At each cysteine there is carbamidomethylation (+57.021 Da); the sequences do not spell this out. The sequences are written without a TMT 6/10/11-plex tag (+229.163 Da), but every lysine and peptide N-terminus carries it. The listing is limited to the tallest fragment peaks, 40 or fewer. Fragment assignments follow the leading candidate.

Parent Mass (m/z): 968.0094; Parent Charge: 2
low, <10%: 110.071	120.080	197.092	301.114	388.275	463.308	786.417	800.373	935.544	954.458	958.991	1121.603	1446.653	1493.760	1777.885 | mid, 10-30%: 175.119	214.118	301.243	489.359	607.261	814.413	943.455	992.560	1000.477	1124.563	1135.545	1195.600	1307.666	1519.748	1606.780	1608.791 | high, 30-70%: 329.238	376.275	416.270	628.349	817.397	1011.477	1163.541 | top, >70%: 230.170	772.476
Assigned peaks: 230.170 is whole tag; 301.243 is a1; 329.238 is b1; 376.275 is y1; 388.275 is a2; 416.270 is b2; 489.359 is y2; 628.349 is b4; 772.476 is y5; 786.417 is a6; 814.413 is b6; 935.544 is y6; 943.455 is b7; 992.560 is y7; 1000.477 is b8; 1121.603 is y8; 1135.545 is a9; 1163.541 is b9; 1307.666 is y10; 1446.653 is b12; 1519.748 is y12; 1606.780 is y13
Peptide matches:
1) VSPDGEEGYPGELK 99%
Mods: only the fixed ones | Theoretical neutral mass: 1934.0039 Da | Mass error: +0.2 ppm | From protein: Galactose mutarotase (Galm, Q8K157) | Protein's organism: Mus musculus | Measured neutral mass: 1934.004 Da

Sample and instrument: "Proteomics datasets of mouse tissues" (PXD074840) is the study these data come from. Sampled organism(s): Mus musculus. Recorded for this sample: strain: C57BL/6N; sex: male and female mixed in TMT set. For digestion, trypsin was used. Fragment spectra were generated by HCD and measured on Orbitrap Exploris 240.